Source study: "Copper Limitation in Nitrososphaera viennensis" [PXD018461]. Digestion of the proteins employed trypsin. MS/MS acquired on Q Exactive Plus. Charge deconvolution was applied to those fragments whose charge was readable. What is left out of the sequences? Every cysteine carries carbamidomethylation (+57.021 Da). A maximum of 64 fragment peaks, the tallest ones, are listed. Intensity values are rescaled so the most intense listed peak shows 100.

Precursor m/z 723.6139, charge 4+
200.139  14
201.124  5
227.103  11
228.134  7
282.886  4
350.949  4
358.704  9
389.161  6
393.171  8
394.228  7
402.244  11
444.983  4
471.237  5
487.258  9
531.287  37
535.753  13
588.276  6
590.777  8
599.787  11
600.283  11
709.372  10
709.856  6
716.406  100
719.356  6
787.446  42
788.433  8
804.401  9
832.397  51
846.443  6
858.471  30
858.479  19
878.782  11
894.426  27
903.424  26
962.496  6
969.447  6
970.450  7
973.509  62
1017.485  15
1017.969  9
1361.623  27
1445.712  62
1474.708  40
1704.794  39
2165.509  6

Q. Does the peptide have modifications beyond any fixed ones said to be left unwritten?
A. Nope.

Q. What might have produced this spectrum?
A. SAADRSPFHTQYITETLDAAGKEQVR 99%

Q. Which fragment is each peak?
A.
mz,ion
200.139,internal-QV-28
228.134,internal-QV
358.704,y6^2+
394.228,y7^2+
402.244,y3
487.258,y9^2+
531.287,y4
535.753,b10^2+
588.276,b6
590.777,b11-18^2+
599.787,b11^2+
600.283,b11^2+ iso1
709.372,y13^2+
716.406,y6
719.356,prec-17^4+
787.446,y7
804.401,a8
832.397,b8
858.479,y8
894.426,b16-18^2+
903.424,b16^2+
969.447,b9
970.450,b9 iso1
973.509,y9
1017.485,b18^2+
1361.623,b12
1474.708,b13
1704.794,b15

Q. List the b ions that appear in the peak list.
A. b6, b8, b9, b10, b11, b12, b13, b15, b16 and b18.